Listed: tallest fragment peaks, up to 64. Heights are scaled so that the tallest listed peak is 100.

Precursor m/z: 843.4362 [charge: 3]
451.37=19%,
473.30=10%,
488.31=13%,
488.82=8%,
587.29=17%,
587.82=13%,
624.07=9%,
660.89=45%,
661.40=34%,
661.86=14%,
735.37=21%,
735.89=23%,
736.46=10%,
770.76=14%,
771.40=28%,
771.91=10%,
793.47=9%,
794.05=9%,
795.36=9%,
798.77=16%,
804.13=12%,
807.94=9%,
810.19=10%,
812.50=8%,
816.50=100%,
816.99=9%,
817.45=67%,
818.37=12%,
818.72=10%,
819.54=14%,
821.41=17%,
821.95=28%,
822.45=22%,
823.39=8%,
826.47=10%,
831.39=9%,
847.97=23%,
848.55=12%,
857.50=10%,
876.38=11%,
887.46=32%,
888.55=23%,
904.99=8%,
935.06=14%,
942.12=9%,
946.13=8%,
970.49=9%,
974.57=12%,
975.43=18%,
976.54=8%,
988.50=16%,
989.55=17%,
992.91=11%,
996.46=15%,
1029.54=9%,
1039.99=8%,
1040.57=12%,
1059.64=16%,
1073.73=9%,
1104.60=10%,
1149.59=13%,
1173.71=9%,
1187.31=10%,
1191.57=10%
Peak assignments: 473.30 -> y4, 816.50 -> y7, 887.46 -> y8, 988.50 -> y9, 1059.64 -> y10, 876.38 -> b6, 975.43 -> b7, 1104.60 -> b8, 1191.57 -> b9, 735.37 -> b11(2+), 770.76 -> b12(2+), 821.41 -> b13(2+), 488.31 -> a2, 888.55 -> y8+i, 976.54 -> b7+i
Interpretation: (tmtpro)-NPSAMAVESFMATAPFVQIGR (90%)
Modifications: a TMTpro tag on the N-terminus
Formula: C106[13C]7H179N27[15N]2O32S2
Calculated monoisotopic mass: 2527.2888 Da
Explained intensity: 31%
Cleavages seen: 9 of 20
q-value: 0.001
Protein's organism: Homo sapiens

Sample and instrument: Species: Homo sapiens. Experimental condition: material: cultured cells; mixed conditions: mesothelioma patient-derived cell lines 7T, 8T, 13T and healthy primary control cells. Proteolysis: trypsin. The measurements used Orbitrap Fusion Lumos as the mass spectrometer and CID for fragmentation. Fragment tolerance: 0.5 m/z.